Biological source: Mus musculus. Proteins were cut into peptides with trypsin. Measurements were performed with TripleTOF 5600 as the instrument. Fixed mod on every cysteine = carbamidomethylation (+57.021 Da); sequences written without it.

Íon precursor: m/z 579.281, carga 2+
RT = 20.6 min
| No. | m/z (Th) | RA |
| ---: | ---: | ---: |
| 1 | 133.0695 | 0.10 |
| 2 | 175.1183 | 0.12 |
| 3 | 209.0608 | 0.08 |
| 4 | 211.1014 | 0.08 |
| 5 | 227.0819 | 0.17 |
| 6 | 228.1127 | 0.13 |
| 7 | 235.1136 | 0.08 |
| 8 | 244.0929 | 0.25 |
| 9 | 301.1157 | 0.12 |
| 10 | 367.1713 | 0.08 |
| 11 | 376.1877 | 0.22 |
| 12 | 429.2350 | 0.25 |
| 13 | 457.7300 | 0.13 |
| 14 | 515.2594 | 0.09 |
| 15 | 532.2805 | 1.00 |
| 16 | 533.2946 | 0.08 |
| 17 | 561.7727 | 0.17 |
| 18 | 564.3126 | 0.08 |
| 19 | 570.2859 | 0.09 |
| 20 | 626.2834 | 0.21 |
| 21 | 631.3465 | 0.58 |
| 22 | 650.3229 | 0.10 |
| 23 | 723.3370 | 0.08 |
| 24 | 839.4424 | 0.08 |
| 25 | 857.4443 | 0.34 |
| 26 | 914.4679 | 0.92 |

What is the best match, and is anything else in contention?
DQGPEVGVSNR
Estimated confidence: 99%

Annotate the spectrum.
y1 175.1183 | b2 244.0929 | b3 301.1157 | y3 376.1877 | y8^2+ 429.2350 | y9^2+ 457.7300 | y5-NH3 515.2594 | y5 532.2805 | parent-H2O^2+ 570.2859 | b6 626.2834 | y6 631.3465 | y8-H2O 839.4424 | y8 857.4443 | y9 914.4679

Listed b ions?
b2, b3 and b6.

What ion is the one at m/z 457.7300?
Ion y9^2+ is the peak at m/z 457.7300: the last 9 residues (GPEVGVSNR), charge 2+.

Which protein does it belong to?
Sulfate anion transporter 1 (Slc26a1, P58735), residues 579 to 589.

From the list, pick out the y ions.
y1, y3, y5, y6, y8 and y9.